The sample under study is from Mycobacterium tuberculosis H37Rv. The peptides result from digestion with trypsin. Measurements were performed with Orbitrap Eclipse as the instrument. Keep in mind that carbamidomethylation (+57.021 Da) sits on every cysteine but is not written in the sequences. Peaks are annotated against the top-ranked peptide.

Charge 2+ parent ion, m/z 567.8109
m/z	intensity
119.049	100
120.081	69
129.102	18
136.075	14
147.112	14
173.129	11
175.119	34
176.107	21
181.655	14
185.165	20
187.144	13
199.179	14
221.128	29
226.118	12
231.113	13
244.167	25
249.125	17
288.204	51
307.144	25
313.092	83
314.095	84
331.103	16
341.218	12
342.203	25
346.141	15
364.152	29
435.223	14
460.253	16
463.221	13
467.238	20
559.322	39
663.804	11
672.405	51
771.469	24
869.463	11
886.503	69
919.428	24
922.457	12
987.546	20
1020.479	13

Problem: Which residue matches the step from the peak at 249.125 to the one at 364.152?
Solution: Gap of 115.027 observed, consistent with residue mass 115.027 for aspartate (D).

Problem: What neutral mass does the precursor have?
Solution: The expression (m/z − 1.00728) × 2 evaluates to 1133.607 Da.

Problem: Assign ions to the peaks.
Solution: y(1) +R 175.12, y(2) +L 288.20, y(4) +GD 460.25, y(5) +V 559.32, y(6) +I 672.41, y(7) +V 771.47, y(8) +D 886.50, y(9) +T 987.55, b(2) +FT 249.13, b(3) +D 364.15, b(4) +V 463.22, b(2)-H2O 231.11, b(3)-H2O 346.14, a(2) 221.13, a(4) 435.22, F immonium 120.08

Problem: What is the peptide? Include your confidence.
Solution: FTDVIVGDLR
Estimated confidence: 0.99